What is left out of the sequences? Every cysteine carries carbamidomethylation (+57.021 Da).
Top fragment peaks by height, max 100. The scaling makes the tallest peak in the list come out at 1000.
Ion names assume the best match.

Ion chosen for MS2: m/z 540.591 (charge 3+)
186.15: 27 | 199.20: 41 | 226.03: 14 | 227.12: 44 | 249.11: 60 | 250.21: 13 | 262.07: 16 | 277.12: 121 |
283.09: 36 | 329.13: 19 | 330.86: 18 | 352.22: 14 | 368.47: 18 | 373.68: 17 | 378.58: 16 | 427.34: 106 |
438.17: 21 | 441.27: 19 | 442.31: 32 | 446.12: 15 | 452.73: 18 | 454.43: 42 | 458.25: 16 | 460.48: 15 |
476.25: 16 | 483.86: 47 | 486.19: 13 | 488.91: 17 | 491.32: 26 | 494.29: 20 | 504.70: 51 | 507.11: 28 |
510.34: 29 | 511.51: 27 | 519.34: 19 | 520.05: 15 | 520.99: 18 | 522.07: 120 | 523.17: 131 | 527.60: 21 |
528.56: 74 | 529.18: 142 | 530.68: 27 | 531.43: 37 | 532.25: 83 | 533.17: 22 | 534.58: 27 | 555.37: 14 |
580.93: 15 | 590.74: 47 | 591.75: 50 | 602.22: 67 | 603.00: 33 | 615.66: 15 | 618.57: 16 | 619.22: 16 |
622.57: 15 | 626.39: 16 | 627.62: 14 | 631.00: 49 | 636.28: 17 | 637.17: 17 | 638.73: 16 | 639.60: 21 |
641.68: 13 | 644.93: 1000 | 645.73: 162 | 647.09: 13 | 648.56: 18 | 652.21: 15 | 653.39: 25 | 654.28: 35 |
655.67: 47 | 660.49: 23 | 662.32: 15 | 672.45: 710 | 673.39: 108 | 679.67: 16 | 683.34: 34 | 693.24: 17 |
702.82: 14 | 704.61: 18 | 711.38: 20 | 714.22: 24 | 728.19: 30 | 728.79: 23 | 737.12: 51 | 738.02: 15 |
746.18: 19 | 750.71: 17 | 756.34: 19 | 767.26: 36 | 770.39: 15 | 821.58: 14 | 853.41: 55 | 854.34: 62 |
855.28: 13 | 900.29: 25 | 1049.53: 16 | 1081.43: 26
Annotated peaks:
672.45,y11++
277.12,b2
427.34,y7++
532.25,y9-H2O++
249.11,a2
853.41,y7
483.86,y8++
590.74,y10++
767.26,b6
654.28,b5
1081.43,y9
494.29,y4-H2O
Plausible peptides: {"FEYVDIPEDLHDK": "99%"}
Modifications: none
Formula: C74H106N16O25
Theoretical neutral mass: 1618.7515 Da
Intensity explained: 27%
Bond coverage: 5 of 12
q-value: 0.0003
Source protein: Elongation factor G, chloroplastic (KP509_04G106300, A0A8T2UVZ8)
Position in protein: 280-292
Neutral mass: 1618.751 Da

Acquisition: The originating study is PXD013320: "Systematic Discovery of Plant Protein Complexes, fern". Source organism: Ceratopteris richardii. Sample details: run type: fraction series; material: frond extract; extract: native extract, size exclusion chromatography. Protein digestion was performed with trypsin. The instrument in this experiment was Orbitrap Fusion. Fragment tolerance: 0.5 m/z.